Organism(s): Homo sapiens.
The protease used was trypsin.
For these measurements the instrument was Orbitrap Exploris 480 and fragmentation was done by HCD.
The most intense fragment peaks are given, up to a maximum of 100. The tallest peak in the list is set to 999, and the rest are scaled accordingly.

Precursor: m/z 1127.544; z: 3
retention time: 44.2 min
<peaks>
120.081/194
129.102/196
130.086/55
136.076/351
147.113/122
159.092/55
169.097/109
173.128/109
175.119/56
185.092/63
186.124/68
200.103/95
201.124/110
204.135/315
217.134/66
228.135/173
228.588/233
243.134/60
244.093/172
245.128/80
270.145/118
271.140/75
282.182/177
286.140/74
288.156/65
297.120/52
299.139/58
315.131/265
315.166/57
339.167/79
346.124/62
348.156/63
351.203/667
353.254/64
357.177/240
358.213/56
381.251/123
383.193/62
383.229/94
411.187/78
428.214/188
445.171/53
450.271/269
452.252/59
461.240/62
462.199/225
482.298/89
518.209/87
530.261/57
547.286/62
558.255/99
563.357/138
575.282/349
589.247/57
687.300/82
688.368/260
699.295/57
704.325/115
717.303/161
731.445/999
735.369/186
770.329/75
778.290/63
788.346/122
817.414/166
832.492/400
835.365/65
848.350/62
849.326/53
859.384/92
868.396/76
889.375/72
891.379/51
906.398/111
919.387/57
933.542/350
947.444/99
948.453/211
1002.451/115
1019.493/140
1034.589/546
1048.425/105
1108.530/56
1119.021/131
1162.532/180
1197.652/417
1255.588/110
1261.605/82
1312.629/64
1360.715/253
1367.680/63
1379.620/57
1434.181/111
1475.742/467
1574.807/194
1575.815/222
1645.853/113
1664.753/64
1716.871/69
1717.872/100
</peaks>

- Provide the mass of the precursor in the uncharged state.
  Computed: 3379.610 Da. Method: (m/z − 1.00728) × 3.

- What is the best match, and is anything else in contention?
  INEAFIEMATTEDAQAAVDYYTTTPALVFGK 0.99

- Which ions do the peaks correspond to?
  120.08 is imm(F) | 129.10 is y1-H2O | 130.09 is y1-NH3 | 136.08 is imm(Y) | 147.11 is y1 | 169.10 is int. PA | 186.12 is y2-H2O | 200.10 is int. AQ | 204.14 is y2 | 228.14 is b2 | 243.13 is int. IE | 244.09 is int. NE | 270.15 is int. TPA | 271.14 is int. AQA | 282.18 is y5(2+) | 286.14 is int. AVD | 297.12 is int. NEA-H2O | 315.13 is int. NEA | 339.17 is b3-H2O | 346.12 is int. TED | 348.16 is int. EAF | 351.20 is y3 | 357.18 is b3 | 381.25 is int. PALV | 383.23 is int. TPAL | 411.19 is b4-NH3 | 428.21 is b4 | 450.27 is y4 | 461.24 is int. EAFI | 462.20 is int. NEAF | 547.29 is a5 | 558.26 is b5-NH3 | 563.36 is y5 | 575.28 is b5 | 688.37 is b6 | 731.45 is y7 | 817.41 is b7 | 832.49 is y8 | 933.54 is y9 | 948.45 is b8 | 1019.49 is b9 | 1034.59 is y10 | 1197.65 is y11 | 1360.72 is y12 | 1475.74 is y13 | 1574.81 is y14 | 1575.82 is y14 isotope | 1645.85 is y15 | 1664.75 is b15

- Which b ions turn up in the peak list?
  b2, b3, b4, b5, b6, b7, b8, b9 and b15.

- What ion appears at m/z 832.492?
  m/z 832.492, ion y8, the last 8 residues (TPALVFGK), charge 1+.

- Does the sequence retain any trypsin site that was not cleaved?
  Missed sites: 0.

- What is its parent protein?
  Matrin-3 (MATR3, P43243), residues 434 to 464.